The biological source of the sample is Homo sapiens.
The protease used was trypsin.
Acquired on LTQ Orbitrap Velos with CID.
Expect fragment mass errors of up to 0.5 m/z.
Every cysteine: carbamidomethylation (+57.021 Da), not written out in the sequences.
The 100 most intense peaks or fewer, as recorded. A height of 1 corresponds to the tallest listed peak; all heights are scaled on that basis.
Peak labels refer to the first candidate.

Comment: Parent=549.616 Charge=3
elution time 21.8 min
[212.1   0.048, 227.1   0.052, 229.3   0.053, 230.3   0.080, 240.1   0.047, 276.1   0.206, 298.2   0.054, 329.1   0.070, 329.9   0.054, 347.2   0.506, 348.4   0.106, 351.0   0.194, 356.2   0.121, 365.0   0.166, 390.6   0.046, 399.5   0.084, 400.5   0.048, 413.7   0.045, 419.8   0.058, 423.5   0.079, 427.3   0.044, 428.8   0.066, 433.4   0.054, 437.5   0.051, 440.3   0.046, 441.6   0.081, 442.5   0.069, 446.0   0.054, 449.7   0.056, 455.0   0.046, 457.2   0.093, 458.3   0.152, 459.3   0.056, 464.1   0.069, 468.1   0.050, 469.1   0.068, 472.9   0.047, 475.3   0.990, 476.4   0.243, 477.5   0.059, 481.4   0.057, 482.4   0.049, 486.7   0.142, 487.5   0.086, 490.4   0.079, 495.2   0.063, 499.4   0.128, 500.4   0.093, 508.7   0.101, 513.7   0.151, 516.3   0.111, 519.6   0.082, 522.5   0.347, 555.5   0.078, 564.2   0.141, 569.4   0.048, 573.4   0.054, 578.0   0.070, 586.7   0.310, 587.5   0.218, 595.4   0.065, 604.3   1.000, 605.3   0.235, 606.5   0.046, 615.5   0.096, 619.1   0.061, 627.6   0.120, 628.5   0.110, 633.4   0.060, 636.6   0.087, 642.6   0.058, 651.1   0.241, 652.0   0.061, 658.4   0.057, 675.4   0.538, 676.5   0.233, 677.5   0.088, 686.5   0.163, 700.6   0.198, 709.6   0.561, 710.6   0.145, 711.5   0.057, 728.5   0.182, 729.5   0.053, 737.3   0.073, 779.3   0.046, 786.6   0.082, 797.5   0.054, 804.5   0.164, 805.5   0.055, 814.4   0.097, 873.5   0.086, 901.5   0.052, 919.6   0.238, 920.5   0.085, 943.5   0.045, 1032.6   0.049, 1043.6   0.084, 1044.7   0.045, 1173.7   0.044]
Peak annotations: y5 at 604.3, y4 at 475.3, y12(2+) at 709.6, y6 at 675.4, y3 at 347.2, b9(2+) at 522.5, b10(2+) at 586.7, y4 M+1 at 476.4, b11(2+) at 651.1, y8 at 919.6, y5 M+1 at 605.3, y6 M+1 at 676.5, y2 at 276.1, b6 at 728.5, b6(2+) at 365.0, y7 at 804.5, b12(2+) at 686.5, b8(2+) at 486.7, b5 at 615.5, y8 M+1 at 920.5, b9 at 1043.6, b2 at 230.3, y6-NH3 at 658.4, y7 M+1 at 805.5, b6 M+1 at 729.5, y9 at 1032.6, b9 M+1 at 1044.7
Plausible peptides:
1. TKKQELS[Formyl]EAEQATR (0.90)
Matched intensity: 56%
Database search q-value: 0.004
Organism: Homo sapiens
Observed mass: 1645.826 Da